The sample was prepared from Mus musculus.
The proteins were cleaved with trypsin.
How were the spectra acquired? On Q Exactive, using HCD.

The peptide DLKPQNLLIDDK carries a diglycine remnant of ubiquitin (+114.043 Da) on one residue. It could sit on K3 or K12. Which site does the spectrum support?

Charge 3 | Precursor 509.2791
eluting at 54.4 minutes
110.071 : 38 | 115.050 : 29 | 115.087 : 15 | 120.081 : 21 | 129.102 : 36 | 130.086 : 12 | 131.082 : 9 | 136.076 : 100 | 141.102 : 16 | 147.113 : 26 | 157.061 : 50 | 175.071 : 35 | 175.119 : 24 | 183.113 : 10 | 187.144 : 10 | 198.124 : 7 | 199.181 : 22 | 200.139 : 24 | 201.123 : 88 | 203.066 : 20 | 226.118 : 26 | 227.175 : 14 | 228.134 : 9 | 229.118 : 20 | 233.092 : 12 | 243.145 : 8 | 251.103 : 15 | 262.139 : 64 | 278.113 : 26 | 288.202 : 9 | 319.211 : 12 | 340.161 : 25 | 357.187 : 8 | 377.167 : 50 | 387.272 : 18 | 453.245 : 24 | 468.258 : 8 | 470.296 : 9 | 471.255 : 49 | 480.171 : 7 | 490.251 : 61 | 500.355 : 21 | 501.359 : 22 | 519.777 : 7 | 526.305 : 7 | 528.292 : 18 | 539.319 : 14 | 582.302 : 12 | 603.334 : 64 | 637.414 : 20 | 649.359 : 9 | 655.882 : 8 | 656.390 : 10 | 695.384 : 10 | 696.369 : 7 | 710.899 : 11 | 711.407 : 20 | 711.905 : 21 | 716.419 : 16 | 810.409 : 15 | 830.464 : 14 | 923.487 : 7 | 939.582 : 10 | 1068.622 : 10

Evidence: y2 at 262.139, y4 at 490.251 and y5 at 603.334. Fits K3. Does not fit K12. The answer is K3, corresponding to DLK(gg)PQNLLIDDK.

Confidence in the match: 99%
Marked peaks: a2 at 201.123, y2 at 262.139, y5 at 603.334, y4 at 490.251, y3 at 377.167, b3 at 471.255, y1-18 at 129.102, y1 at 147.113, internal-PQN at 340.161, b3-18 at 453.245, b2 at 229.118, y9(2+) at 528.292, y6 at 716.419, b6 at 810.409, y7 at 830.464, internal-K(gg)PQN at 582.302, y1-17 at 130.086, y10(2+) at 649.359, internal-K(gg)PQ at 468.258, b7 at 923.487, y9-17(2+) at 519.777, b5 at 696.369